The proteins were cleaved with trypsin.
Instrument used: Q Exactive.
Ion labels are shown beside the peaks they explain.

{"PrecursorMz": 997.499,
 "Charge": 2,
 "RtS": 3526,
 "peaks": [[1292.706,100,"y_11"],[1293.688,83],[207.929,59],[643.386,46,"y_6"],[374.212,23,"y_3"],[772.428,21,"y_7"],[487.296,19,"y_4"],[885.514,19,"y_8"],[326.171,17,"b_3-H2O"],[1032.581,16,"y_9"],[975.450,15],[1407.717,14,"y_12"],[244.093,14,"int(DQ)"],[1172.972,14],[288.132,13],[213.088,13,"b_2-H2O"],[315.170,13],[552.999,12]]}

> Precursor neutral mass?
1992.983 Da, which is the difference m/z − 1.00728 multiplied by 2.

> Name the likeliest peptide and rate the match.
ETLDQDPYFLEGVIAQR (prob. 0.99)

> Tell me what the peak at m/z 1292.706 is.
m/z 1292.706 = y_11; the last 11 residues (PYFLEGVIAQR), charge 1+.

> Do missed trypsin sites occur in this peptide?
It has none.

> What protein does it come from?
YCII-related domain-containing protein (RAM_46770, A0A9R0UEB4), residues 61 to 77.